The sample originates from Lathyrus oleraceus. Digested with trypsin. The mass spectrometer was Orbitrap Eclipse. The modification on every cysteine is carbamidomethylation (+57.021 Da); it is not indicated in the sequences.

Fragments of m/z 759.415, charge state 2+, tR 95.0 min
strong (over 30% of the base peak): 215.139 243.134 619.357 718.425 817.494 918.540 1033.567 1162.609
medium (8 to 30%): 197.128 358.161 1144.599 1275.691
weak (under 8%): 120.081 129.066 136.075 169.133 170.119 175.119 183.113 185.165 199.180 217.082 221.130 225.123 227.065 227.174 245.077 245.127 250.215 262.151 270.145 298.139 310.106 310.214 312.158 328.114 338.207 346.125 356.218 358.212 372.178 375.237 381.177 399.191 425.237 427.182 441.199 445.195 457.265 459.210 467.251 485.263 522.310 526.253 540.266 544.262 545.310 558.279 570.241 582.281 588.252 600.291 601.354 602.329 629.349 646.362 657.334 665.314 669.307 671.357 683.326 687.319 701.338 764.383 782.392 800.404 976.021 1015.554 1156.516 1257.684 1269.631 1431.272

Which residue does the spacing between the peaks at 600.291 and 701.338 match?
A difference of 101.047 is observed; it matches threonine (T), residue mass 101.048.

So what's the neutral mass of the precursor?
That works out to 1516.815 Da: (m/z − 1.00728) × 2.

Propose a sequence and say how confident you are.
1) EIIEDTVVPFLSR (prob. 99%)

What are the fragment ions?
175.119 -> y1+ | 262.151 -> y2+ | 375.237 -> y3+ | 522.310 -> y4+ | 619.357 -> y5+ | 718.425 -> y6+ | 817.494 -> y7+ | 918.540 -> y8+ | 1033.567 -> y9+ | 1162.609 -> y10+ | 1275.691 -> y11+ | 243.134 -> b2+ | 356.218 -> b3+ | 485.263 -> b4+ | 600.291 -> b5+ | 701.338 -> b6+ | 800.404 -> b7+ | 245.127 -> y2-NH3+ | 358.212 -> y3-NH3+ | 602.329 -> y5-NH3+ | 1015.554 -> y9-H2O+ | 1144.599 -> y10-H2O+ | 1257.684 -> y11-H2O+ | 629.349 -> y11-H2O++ | 225.123 -> b2-H2O+ | 338.207 -> b3-H2O+ | 467.251 -> b4-H2O+ | 582.281 -> b5-H2O+ | 683.326 -> b6-H2O+ | 782.392 -> b7-H2O+ | 215.139 -> a2+ | 457.265 -> a4+ | 169.133 -> int. VP-CO | 197.128 -> int. VP | 199.180 -> int. II-CO | 217.082 -> int. DT | 227.065 -> int. ED-H2O | 227.174 -> int. II | 245.077 -> int. ED | 328.114 -> int. EDT-H2O | 346.125 -> int. EDT | 358.161 -> int. IED | 445.195 -> int. EDTV | 459.210 -> int. IEDT | 120.081 -> imm F

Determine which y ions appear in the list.
y1, y2, y3, y4, y5, y6, y7, y8, y9, y10 and y11.

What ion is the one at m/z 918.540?
m/z 918.540 is labelled y8+, which refers to the last 8 residues (TVVPFLSR), charge 1+.